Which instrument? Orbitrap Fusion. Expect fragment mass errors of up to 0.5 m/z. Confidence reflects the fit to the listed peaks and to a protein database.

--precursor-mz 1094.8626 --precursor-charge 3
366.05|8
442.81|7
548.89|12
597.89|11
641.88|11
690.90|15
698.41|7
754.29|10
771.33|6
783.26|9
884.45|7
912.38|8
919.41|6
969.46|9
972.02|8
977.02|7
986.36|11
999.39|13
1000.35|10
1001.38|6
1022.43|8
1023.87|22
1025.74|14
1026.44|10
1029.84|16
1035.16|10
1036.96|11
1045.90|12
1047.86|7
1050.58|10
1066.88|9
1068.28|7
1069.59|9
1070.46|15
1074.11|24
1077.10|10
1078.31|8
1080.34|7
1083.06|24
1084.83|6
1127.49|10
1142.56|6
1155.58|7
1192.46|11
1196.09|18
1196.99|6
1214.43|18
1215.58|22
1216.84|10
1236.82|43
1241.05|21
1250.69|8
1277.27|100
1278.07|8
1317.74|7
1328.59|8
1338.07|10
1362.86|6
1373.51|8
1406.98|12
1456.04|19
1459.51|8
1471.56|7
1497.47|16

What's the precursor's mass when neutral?
Mass (neutral) 3281.566 Da, computed as (m/z − 1.00728) × 3.

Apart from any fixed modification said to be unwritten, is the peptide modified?
Yes. To be listed: a TMT 6/10/11-plex tag on the N-terminus, a TMT 6/10/11-plex tag on K1, phosphorylation on S3 and carbamidomethylation on C12.

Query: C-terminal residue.
The residue is arginine (R).

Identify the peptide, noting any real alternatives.
(tmt)-K(tmt)DS(ph)LPDADLASC(cam)GSLSQSSASFFTPR
Match confidence: very strong

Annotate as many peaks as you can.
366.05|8 ?
442.81|7 b(4)-H3PO4^2
548.89|12 b(6)-H3PO4^2
597.89|11 b(6)^2
641.88|11 b(8)-H3PO4^2
690.90|15 b(8)^2
698.41|7 b(9)-H3PO4^2
754.29|10 y(6)
771.33|6 b(3)-H3PO4
783.26|9 b(10)^2
884.45|7 b(4)-H3PO4
912.38|8 y(8)
919.41|6 ?
969.46|9 b(14)-H2O^2
972.02|8 ?
977.02|7 ?
986.36|11 b(15)-H3PO4^2
999.39|13 y(9)
1000.35|10 y(9)+i
1001.38|6 ?
1022.43|8 ?
1023.87|22 ?
1025.74|14 ?
1026.44|10 ?
1029.84|16 b(16)-H3PO4^2
1035.16|10 b(15)^2
1036.96|11 ?
1045.90|12 ?
1047.86|7 ?
1050.58|10 ?
1066.88|9 ?
1068.28|7 ?
1069.59|9 b(16)-H2O^2
1070.46|15 ?
1074.11|24 ?
1077.10|10 ?
1078.31|8 ?
1080.34|7 ?
1083.06|24 ?
1084.83|6 ?
1127.49|10 y(10)
1142.56|6 ?
1155.58|7 ?
1192.46|11 ?
1196.09|18 ?
1196.99|6 ?
1214.43|18 y(11)
1215.58|22 ?
1216.84|10 ?
1236.82|43 ?
1241.05|21 ?
1250.69|8 ?
1277.27|100 ?
1278.07|8 ?
1317.74|7 ?
1328.59|8 ?
1338.07|10 ?
1362.86|6 ?
1373.51|8 ?
1406.98|12 b(23)-H3PO4^2
1456.04|19 b(23)^2
1459.51|8 ?
1471.56|7 y(14)
1497.47|16 b(24)-H2O^2

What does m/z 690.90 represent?
m/z 690.90 is due to b(8)^2, that is, the first 8 residues (KDSLPDAD), charge 2+.